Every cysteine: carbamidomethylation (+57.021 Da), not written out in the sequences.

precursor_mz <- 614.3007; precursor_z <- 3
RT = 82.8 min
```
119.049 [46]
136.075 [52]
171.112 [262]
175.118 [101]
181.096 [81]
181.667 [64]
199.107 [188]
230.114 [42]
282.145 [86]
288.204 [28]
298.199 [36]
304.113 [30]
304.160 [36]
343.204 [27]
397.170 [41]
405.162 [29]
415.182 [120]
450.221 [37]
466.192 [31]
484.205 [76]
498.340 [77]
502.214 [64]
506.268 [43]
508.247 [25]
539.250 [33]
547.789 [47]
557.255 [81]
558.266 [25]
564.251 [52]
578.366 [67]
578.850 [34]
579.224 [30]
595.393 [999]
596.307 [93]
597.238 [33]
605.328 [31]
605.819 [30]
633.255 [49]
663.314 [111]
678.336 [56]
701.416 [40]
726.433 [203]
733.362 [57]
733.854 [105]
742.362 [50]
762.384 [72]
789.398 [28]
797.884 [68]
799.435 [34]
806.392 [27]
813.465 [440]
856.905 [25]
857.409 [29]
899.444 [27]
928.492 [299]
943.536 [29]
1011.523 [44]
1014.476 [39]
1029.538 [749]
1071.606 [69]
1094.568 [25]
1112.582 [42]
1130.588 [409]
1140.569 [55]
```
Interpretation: GATQQDLLDHVVMEER
Assignment confidence: 90%
Precursor mass error: +1.0 ppm | Matched intensity: 15% | Residues the ladder does not order: G1-A2, D6-L8, M13-E14
Ion assignments: y1 at 175.118 | y2 at 304.160 | y4 at 564.251 | y5 at 663.314 | y6 at 762.384 | y7 at 899.444 | y7²⁺ at 450.221 | y8 at 1014.476 | y11²⁺ at 678.336 | y12²⁺ at 742.362 | y13²⁺ at 806.392 | y14²⁺ at 856.905 | b3 at 230.114 | y12-H2O²⁺ at 733.362 | y12-NH3²⁺ at 733.854 | y13-NH3²⁺ at 797.884 | y14²⁺ 13C at 857.409

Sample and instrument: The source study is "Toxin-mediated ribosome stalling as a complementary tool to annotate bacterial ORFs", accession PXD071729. Sample source (organism): Mycobacterium tuberculosis H37Rv. Enzymatic digestion was performed using trypsin. Recorded on Orbitrap Eclipse.